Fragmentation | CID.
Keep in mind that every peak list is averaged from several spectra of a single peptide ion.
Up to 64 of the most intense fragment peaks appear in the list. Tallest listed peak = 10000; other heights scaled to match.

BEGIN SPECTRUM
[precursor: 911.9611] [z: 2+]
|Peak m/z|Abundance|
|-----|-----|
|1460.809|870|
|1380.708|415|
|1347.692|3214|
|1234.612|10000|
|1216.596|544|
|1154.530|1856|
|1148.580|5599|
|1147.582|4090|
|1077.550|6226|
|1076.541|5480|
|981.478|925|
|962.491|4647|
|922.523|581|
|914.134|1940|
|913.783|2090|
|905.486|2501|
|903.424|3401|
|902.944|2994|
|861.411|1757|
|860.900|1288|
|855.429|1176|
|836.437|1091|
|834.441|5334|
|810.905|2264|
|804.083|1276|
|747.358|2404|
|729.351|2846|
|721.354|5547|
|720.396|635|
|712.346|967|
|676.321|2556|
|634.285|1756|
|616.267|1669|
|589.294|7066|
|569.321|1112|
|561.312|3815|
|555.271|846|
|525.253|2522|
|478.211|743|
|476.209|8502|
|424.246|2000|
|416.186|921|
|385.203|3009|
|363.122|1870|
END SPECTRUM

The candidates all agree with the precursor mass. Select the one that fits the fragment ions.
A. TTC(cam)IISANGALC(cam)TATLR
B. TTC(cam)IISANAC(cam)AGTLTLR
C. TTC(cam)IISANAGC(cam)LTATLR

Chosen: A (TTC(cam)IISANGALC(cam)TATLR).

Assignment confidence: confident, 99%
Labelled peaks: b3 at 363.122; b4 at 476.209; y5 at 561.312; b5 at 589.294; b6 at 676.321; y6 at 721.354; b7-18 at 729.351; b7 at 747.358; y15^2+ at 810.905; y7 at 834.441; b8 at 861.411; p-18^2+ at 902.944; p-17^2+ at 903.424; y8 at 905.486; y9 at 962.491; y10 at 1076.541; y10 iso1 at 1077.550; y11 at 1147.582; y11 iso1 at 1148.580; y12-18 at 1216.596; y12 at 1234.612; y13 at 1347.692; y14 at 1460.809